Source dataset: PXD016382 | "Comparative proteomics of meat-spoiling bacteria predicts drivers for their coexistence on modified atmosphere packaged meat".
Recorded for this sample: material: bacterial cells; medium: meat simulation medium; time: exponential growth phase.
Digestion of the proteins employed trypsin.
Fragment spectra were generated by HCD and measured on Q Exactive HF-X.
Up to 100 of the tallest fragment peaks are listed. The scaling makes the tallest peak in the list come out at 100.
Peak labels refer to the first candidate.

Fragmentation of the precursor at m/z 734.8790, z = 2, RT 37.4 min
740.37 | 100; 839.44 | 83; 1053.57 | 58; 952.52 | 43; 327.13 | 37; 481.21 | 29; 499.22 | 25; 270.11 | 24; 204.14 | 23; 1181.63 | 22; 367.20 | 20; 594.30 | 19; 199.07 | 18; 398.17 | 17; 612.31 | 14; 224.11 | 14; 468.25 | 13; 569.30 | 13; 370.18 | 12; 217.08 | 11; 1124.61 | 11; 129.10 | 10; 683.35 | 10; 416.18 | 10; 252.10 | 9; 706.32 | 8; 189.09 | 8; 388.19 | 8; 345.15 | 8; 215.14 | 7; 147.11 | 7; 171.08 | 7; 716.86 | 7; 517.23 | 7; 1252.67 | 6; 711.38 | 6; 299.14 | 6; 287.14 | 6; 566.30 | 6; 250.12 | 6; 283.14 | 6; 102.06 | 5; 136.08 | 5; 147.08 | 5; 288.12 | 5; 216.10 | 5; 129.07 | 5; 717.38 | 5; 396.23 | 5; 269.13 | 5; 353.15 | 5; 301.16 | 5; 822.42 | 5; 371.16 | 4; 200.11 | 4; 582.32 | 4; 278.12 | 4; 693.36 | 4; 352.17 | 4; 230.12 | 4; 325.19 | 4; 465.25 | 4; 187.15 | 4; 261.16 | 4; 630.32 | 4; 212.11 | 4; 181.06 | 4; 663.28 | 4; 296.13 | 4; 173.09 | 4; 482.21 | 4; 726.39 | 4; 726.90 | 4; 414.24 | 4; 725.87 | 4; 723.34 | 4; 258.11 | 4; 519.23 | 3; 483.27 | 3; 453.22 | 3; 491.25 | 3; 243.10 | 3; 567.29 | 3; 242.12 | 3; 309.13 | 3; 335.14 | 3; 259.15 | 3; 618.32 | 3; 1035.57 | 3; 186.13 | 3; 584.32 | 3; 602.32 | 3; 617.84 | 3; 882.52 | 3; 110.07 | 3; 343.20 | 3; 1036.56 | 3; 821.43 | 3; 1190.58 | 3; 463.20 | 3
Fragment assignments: y1+ at 147.11; y2+ at 204.14; y3+ at 367.20; y4+ at 468.25; y5+ at 569.30; y6+ at 683.35; y7+ at 740.37; y8+ at 839.44; y9+ at 952.52; y10+ at 1053.57; y11+ at 1124.61; y12+ at 1181.63; y13+ at 1252.67; b2+ at 217.08; b3+ at 288.12; b4+ at 345.15; b5+ at 416.18; b6+ at 517.23; b7+ at 630.32; y1-H2O+ at 129.10; y2-H2O+ at 186.13; y7-NH3+ at 723.34; y8-H2O+ at 821.43; y10-H2O+ at 1035.57; y13-H2O++ at 617.84; y13-NH3++ at 618.32; b2-H2O+ at 199.07; b3-H2O+ at 270.11; b4-H2O+ at 327.13; b5-H2O+ at 398.17; b6-H2O+ at 499.22; b7-H2O+ at 612.31; b8-H2O+ at 711.38; a1+ at 102.06; a2+ at 189.09; a5+ at 388.19; a7+ at 602.32; p-H2O++ at 725.87; internal AG at 129.07; internal AT at 173.09; internal TL-CO at 187.15; internal AGA at 200.11; internal GAT-H2O at 212.11; internal TL at 215.14; internal NT at 216.10; internal GAT at 230.12; internal SAGA at 287.14; internal AGAT at 301.16; internal GATL at 343.20; immonium Y at 136.08
Peptide call: ESAGATLVGNTTYGK, probability 0.99
Formula: C62H101N17O24
Calculated monoisotopic mass: 1467.7205 Da
Error: +15.6 ppm
Matched intensity: 72%
Measured neutral mass: 1467.743 Da
Residues the ladder does not order: E1-S2